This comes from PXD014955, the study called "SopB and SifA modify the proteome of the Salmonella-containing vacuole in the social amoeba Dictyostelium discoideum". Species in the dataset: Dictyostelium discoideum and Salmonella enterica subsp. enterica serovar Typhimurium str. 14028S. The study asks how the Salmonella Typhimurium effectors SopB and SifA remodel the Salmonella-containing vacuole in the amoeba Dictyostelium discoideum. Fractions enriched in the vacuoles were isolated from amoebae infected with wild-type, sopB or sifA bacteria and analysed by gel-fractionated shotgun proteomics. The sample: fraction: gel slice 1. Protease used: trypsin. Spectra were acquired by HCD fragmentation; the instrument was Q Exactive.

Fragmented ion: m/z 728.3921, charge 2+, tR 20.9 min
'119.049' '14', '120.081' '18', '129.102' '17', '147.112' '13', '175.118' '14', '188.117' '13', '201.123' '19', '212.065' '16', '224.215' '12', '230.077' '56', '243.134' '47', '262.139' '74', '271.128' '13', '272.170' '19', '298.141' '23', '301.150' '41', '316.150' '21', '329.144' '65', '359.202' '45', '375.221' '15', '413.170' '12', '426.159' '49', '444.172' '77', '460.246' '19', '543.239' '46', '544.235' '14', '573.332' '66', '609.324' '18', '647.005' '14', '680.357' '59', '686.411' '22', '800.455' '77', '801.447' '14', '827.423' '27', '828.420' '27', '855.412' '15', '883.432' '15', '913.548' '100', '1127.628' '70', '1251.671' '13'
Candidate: [Formyl]-SNVDVINIITSPR
Conf.: 85%
PTMs: formylation on the N-terminus; Elemental formula: C62H106N18O22; Theoretical neutral mass: 1454.7729 Da; Explained intensity: 61%; Bond coverage: 11 of 12; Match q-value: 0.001; Source protein: PDZ domain-containing protein (sort1, Q54GL5); Protein positions: 502-514; Precursor neutral mass: 1454.770 Da
Peaks accounted for: 913.548: y8, 444.172: b4, 800.455: y7, 1127.628: y10, 573.332: y5, 329.144: b3, 230.077: b2, 426.159: b4-H2O, 543.239: b5, 359.202: y3, 301.150: a3, 686.411: y6, 460.246: y4, 272.170: y2, 212.065: b2-H2O, 883.432: b8, 175.118: y1